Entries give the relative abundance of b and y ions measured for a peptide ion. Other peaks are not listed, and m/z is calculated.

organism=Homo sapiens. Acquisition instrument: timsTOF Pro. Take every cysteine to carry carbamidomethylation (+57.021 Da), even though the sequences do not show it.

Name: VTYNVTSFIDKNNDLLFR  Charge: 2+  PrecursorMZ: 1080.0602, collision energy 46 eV
435.271(100) <y3>
478.230(72) <b4>
577.298(10) <b5>
678.346(73) <b6>
777.425(79) <y6>
891.468(32) <y7>
912.446(46) <b8>
1019.563(75) <y8>
1140.557(68) <b10>
1247.674(70) <y10>

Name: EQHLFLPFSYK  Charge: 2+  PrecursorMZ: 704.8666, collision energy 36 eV
395.167(39) <b3>
397.208(33) <y3>
508.251(24) <b4>
544.277(37) <y4>
641.329(100) <y5>
655.320(25) <b5>
754.413(16) <y6>
768.404(52) <b6>
865.457(72) <b7>
901.482(29) <y7>
1012.525(20) <b8>
1014.566(55) <y8>
1151.625(30) <y9>

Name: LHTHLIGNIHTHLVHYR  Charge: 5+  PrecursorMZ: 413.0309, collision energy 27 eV
338.182(27) <y2>
352.198(51) <b3>
443.748(75) <b8(2+)>
475.241(98) <y3>
489.257(100) <b4>
531.783(61) <y8(2+)>
574.310(68) <y4>
602.341(19) <b5>
619.344(34) <b11(2+)>
673.857(73) <y11(2+)>
687.394(32) <y5>
715.425(13) <b6>
824.453(51) <y6>
886.489(31) <b8>
925.500(62) <y7>
1136.632(51) <b10>

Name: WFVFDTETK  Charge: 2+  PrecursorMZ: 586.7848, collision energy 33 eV
334.155(40) <b2>
478.251(58) <y4>
593.278(27) <y5>
740.346(100) <y6>
839.415(16) <y7>
986.483(31) <y8>

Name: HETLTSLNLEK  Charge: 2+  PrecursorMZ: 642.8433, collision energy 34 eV
267.109(18) <b2>
276.155(20) <y2>
368.156(31) <b3>
389.239(24) <y3>
481.241(12) <b4>
503.282(31) <y4>
582.288(32) <b5>
616.366(13) <y5>
669.320(40) <b6>
703.398(32) <y6>
782.404(53) <b7>
804.446(53) <y7>
896.447(75) <b8>
917.530(30) <y8>
1009.531(24) <b9>
1018.578(100) <y9>
1138.574(17) <b10>
1147.620(50) <y10>

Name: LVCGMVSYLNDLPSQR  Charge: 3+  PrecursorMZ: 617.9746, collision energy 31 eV
373.190(38) <b3>
390.210(44) <y3>
430.212(13) <b4>
487.262(100) <y4>
561.252(22) <b5>
600.346(44) <y5>
660.321(43) <b6>
715.373(21) <y6>
747.353(21) <b7>
829.416(18) <y7>
910.416(35) <b8>
942.500(31) <y8>
1023.500(33) <b9>
1252.570(26) <b11>